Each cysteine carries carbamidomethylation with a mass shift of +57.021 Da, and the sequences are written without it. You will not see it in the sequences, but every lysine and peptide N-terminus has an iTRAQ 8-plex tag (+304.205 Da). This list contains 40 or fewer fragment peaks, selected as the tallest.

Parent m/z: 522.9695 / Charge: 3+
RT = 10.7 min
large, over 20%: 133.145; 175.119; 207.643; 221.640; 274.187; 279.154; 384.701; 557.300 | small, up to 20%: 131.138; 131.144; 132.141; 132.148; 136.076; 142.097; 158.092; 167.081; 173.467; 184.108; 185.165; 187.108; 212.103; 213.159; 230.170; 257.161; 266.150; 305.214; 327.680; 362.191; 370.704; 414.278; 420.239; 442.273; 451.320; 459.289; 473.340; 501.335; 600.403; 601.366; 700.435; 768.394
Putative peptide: HDPNVVLVDVR
Certainty: secure
Formula: C62[13C]7H115N20[15N]O20
Calculated monoisotopic mass: 1565.8832 Da
Precursor error: +2.2 ppm
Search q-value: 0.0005
Taxon: Saccharomyces cerevisiae
Order not fixed by the main ion series: L7-D9
Peak identities: 175.12 y1, 274.19 y2, 601.37 y5, 700.44 y6, 442.27 b1, 221.64 b1²⁺, 557.30 b2, 279.15 b2²⁺, 327.68 b3²⁺, 768.39 b4, 384.70 b4²⁺, 158.09 y1-NH3, 257.16 y2-NH3, 414.28 a1, 184.11 internal-PN-CO, 185.17 internal-VL-CO, 212.10 internal-PN, 213.16 internal-VL, 305.21 intact tag

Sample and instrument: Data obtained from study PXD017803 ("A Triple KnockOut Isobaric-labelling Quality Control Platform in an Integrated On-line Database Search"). The biological source of the sample is Saccharomyces cerevisiae. The protease here was trypsin. Spectra were acquired by HCD fragmentation.